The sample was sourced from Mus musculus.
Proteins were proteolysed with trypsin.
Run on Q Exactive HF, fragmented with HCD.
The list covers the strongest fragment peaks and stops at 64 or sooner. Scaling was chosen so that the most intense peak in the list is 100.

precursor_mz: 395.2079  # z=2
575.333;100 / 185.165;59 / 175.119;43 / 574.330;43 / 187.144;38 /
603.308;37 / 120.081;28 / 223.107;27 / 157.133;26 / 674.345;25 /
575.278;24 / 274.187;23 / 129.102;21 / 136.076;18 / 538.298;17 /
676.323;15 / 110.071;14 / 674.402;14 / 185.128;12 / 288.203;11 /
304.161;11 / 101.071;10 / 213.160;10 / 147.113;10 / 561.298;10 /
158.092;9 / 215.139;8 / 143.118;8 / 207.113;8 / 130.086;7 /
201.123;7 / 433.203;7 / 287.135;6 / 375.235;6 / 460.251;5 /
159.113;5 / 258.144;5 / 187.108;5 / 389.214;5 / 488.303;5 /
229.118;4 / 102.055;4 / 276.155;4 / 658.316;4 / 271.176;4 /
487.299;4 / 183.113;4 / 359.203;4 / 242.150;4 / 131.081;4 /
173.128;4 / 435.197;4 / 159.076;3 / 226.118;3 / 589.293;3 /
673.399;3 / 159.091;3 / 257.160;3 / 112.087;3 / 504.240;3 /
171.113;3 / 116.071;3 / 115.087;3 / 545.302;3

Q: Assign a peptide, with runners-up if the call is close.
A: {"TLADDVR": "95%"}

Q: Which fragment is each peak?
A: [(175.12, "y1"), (274.19, "y2"), (389.21, "y3"), (504.24, "y4"), (575.28, "y5"), (215.14, "b2"), (158.09, "y1-17"), (257.16, "y2-17"), (187.14, "a2"), (112.09, "R-17 immonium")]

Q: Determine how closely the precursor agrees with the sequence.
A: We calculate m/z 395.2087, so the error is -2.0 ppm.

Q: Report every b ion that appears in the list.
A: b2.